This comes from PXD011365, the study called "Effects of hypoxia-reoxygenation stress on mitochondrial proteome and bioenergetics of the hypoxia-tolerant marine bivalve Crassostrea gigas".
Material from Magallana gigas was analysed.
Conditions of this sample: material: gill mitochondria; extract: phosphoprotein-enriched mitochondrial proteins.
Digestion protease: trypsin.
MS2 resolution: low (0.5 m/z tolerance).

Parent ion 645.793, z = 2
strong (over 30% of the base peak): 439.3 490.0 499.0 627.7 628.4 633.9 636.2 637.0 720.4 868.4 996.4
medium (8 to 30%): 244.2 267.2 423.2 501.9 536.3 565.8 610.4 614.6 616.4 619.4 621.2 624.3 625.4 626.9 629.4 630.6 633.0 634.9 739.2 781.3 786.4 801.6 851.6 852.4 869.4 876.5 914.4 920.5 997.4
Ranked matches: {"YMQSENVYTR": "good, 90%"}
PTMs: none | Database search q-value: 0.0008 | Measured neutral mass: 1289.571 Da | Order not shown by the fragments: Y1-M2, E5-V7, Y8-R10
Marked peaks: a2 (267.2) | b3 (423.2) | y3 (439.3) | y8++ (499.0) | b5-H2O (621.2) | parent-H2O++ (637.0) | y6 (781.3) | b7 (852.4) | y7 (868.4) | y7 iso1 (869.4) | y8 (996.4)